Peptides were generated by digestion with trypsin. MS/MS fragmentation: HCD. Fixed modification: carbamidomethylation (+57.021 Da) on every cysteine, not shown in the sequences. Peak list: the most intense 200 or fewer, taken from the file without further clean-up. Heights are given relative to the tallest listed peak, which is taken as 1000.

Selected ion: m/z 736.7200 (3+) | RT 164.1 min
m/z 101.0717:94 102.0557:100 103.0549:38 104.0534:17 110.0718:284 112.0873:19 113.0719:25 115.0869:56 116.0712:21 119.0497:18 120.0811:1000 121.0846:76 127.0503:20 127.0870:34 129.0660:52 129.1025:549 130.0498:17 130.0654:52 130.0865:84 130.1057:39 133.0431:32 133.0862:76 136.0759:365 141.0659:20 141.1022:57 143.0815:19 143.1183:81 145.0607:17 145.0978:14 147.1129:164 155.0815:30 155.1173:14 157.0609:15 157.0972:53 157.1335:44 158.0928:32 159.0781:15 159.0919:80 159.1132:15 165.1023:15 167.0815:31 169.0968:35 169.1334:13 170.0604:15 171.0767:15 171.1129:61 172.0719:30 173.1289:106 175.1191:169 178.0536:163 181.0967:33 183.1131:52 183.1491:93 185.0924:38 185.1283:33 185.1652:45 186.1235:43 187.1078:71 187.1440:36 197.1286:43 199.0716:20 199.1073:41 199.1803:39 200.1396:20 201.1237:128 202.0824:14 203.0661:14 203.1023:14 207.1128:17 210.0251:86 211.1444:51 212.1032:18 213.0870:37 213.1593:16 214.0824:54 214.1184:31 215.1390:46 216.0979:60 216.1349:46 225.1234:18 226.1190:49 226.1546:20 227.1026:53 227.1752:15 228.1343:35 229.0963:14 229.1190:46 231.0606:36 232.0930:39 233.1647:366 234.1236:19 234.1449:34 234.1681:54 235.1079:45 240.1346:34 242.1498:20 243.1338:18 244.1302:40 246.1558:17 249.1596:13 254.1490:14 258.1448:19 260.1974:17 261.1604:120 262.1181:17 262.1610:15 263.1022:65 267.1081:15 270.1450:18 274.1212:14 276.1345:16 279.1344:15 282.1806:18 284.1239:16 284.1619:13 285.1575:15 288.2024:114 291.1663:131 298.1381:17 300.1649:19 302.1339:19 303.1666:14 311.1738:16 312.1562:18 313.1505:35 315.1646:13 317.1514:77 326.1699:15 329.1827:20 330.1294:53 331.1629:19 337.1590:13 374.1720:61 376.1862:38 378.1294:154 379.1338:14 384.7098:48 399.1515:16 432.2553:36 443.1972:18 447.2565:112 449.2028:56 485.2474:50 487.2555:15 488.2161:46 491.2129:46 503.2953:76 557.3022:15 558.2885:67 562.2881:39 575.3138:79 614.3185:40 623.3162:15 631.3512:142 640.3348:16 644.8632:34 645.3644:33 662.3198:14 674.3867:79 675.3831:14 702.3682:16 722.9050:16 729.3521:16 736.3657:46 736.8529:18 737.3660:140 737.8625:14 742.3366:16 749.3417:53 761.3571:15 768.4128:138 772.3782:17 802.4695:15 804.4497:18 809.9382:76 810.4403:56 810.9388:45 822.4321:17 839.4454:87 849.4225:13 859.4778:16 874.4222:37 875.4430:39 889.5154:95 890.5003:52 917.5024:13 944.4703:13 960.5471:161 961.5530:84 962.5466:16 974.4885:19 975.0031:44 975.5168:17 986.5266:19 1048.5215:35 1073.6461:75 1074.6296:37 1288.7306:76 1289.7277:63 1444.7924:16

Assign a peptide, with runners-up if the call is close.
IFDDVSSGVSQLASKVQGVGSK (confidence 99%)

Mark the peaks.
147.11 y1
234.14 y2
291.17 y3
447.26 y5
575.31 y6
674.39 y7
802.47 y8
889.52 y9
960.55 y10
1288.73 y13
644.86 y13++
722.91 y15++
809.94 y17++
859.48 y18++
261.16 b2
376.19 b3
491.21 b4
129.10 y1-H2O
130.09 y1-NH3
216.13 y2-H2O
187.11 y4-NH3++
557.30 y6-H2O
558.29 y6-NH3
329.18 y7-NH3++
233.16 a2
214.08 internal-SSG-H2O
214.12 internal-GVG
226.12 internal-SGV-H2O
232.09 internal-SSG
244.13 internal-SGV
284.12 internal-DVS-H2O
285.16 internal-VQG
302.13 internal-DVS
315.16 internal-VSQ
330.13 internal-DDV
331.16 internal-VSSG
378.13 internal-FDD
101.07 imm(Q)
120.08 imm(F)
121.08 imm(F) iso1
234.17 a2 iso1
262.16 b2 iso1
379.13 internal-FDD iso1
645.36 y13++ iso1
810.44 y17++ iso1
810.94 y17++ iso2
961.55 y10 iso1
1289.73 y13 iso1

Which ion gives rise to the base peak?
It is imm(F) at m/z 120.0811: the immonium ion of phenylalanine.